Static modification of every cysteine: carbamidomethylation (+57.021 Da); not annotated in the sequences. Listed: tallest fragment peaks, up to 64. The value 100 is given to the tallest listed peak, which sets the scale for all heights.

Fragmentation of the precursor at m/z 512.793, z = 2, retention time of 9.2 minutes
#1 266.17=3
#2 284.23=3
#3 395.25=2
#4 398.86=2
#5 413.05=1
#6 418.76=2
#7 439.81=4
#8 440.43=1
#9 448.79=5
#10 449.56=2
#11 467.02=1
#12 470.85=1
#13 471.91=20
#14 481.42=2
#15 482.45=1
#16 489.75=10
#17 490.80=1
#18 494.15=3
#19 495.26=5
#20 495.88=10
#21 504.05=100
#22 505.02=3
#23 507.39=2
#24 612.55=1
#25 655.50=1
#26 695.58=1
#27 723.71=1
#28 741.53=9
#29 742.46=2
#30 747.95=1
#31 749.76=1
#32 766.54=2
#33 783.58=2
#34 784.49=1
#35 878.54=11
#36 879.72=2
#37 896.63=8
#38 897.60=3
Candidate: KLQEIEHK (99%)
Modified residues: none | Theoretical neutral mass: 1023.5713 Da | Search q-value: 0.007 | Neutral mass: 1023.571 Da | Residues whose order the peaks leave open: Q3-E6
Matched peaks: 266.17 = y2-H2O, 284.23 = y2, 448.79 = y7++, 481.42 = b4-H2O, 504.05 = precursor-H2O++, 741.53 = b6, 742.46 = b6 isotope, 766.54 = y6-NH3, 783.58 = y6, 784.49 = y6 isotope, 878.54 = b7, 879.72 = b7 isotope, 896.63 = y7, 897.60 = y7 isotope

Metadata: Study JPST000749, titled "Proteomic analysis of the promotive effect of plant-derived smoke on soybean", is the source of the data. The sample: organism: Glycine max (soybean). Proteins were cut into peptides with trypsin. Mass spectrometer used: LTQ Orbitrap. Expect fragment mass errors of up to 0.5 m/z.